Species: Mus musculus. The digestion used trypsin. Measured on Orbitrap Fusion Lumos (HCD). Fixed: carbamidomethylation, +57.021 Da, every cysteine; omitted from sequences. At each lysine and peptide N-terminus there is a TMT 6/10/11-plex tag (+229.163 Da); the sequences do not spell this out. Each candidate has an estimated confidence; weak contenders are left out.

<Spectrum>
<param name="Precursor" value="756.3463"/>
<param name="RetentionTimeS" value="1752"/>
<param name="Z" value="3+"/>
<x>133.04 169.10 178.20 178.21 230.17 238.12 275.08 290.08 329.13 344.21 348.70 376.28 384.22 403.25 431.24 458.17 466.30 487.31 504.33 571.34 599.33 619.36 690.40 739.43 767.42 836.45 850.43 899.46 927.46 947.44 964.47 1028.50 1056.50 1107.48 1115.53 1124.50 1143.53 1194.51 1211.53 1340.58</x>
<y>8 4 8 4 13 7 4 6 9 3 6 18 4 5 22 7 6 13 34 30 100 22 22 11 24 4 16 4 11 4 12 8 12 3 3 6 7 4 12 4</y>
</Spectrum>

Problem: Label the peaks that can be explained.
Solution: 376.28 -> y(1) +K | 504.33 -> y(2) +Q | 619.36 -> y(3) +D | 690.40 -> y(4) +A | 850.43 -> y(5) +C | 964.47 -> y(6) +N | 1124.50 -> y(7) +C | 1211.53 -> y(8) +S | 1340.58 -> y(9) +E | 344.21 -> b(2) +GG | 431.24 -> b(3) +S | 599.33 -> b(5) +PA | 767.42 -> b(7) +PA | 927.46 -> b(8) +C | 1056.50 -> b(9) +E | 1143.53 -> b(10) +S | 487.31 -> y(2)-NH3 | 947.44 -> y(6)-NH3 | 1107.48 -> y(7)-NH3 | 1194.51 -> y(8)-NH3 | 403.25 -> a(3) | 571.34 -> a(5) | 739.43 -> a(7) | 899.46 -> a(8) | 1028.50 -> a(9) | 1115.53 -> a(10) | 169.10 -> int PA | 275.08 -> int CN | 290.08 -> int CE | 329.13 -> int PAC | 458.17 -> int PACE | 133.04 -> immonium C(cam) | 230.17 -> tag ion

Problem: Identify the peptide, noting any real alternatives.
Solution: GGSPAPACESCNCADQK (prob. 99%)

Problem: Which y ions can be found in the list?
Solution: y1, y2, y3, y4, y5, y6, y7, y8 and y9.

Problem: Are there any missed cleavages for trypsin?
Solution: Missed cleavages: none.